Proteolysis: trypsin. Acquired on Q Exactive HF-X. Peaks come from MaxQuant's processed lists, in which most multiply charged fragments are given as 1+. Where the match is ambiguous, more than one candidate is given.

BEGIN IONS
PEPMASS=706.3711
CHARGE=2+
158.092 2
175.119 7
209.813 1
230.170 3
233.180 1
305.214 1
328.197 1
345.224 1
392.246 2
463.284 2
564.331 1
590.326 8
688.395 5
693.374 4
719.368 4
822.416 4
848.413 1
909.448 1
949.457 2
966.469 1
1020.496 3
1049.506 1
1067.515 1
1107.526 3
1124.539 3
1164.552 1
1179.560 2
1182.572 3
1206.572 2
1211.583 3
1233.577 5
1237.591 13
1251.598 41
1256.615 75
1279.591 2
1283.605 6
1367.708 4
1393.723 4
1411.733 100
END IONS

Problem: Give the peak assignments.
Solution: 175.119 (y1) | 345.224 (y3) | 590.326 (y6) | 719.368 (y7) | 848.413 (y8) | 949.457 (y9) | 1020.496 (y10) | 392.246 (b1) | 463.284 (b2) | 564.331 (b3) | 693.374 (b4) | 822.416 (b5) | 909.448 (b6) | 966.469 (b7) | 1067.515 (b8) | 1124.539 (b9) | 158.092 (y1-NH3) | 328.197 (y3-NH3) | 1049.506 (b8-H2O) | 1411.733 (precursor) | 305.214 (cleaved tag)

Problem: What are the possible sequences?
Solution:
1. [+304.2071]-SATEESGTGIR, 0.99

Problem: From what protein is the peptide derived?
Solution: Apoptosis-inducing factor 1, mitochondrial (AIFM1, A0A9F2WLA6), residues 465 to 475.

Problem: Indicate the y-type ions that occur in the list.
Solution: y1, y3, y6, y7, y8, y9 and y10.